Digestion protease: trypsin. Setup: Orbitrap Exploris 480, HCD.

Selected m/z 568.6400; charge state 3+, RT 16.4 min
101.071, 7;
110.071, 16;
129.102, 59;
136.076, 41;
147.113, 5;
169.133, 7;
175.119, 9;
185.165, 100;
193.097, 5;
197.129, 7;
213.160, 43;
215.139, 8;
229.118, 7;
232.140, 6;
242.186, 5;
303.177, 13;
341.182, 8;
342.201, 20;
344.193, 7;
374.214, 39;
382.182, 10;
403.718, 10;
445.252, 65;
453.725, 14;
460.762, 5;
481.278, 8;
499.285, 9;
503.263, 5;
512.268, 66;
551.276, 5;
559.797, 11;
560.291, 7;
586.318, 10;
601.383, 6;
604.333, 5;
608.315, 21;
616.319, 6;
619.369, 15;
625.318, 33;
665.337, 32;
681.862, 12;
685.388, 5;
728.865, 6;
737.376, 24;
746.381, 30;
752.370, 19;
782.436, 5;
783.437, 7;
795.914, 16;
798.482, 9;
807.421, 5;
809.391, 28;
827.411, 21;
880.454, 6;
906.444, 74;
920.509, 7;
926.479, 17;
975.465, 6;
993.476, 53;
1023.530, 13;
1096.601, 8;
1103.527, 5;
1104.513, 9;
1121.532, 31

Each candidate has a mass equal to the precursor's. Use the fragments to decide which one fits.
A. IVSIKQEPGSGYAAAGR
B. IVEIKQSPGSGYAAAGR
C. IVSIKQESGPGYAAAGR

IVEIKQSPGSGYAAAGR (B).

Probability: 99%
Marked peaks:
m/z 185.17: a2
m/z 906.44: y10
m/z 445.25: y5
m/z 993.48: y11
m/z 213.16: b2
m/z 136.08: immonium Y
m/z 374.21: y4
m/z 625.32: y13++
m/z 665.34: y7
m/z 1121.53: y12
m/z 746.38: y15++
m/z 809.39: y9
m/z 737.38: y15-H2O++
m/z 608.32: y6
m/z 342.20: b3
m/z 752.37: y8
m/z 795.91: y16++
m/z 453.73: y10++
m/z 303.18: y3
m/z 681.86: y14++
m/z 499.29: internal EIKQ
m/z 1104.51: y12-NH3
m/z 175.12: y1
m/z 1096.60: b11
m/z 229.12: internal VE
m/z 101.07: immonium Q
m/z 344.19: internal KQS
m/z 616.32: y13-H2O++
m/z 975.47: y11-H2O
m/z 232.14: y2
m/z 1103.53: y12-H2O
m/z 242.19: internal IK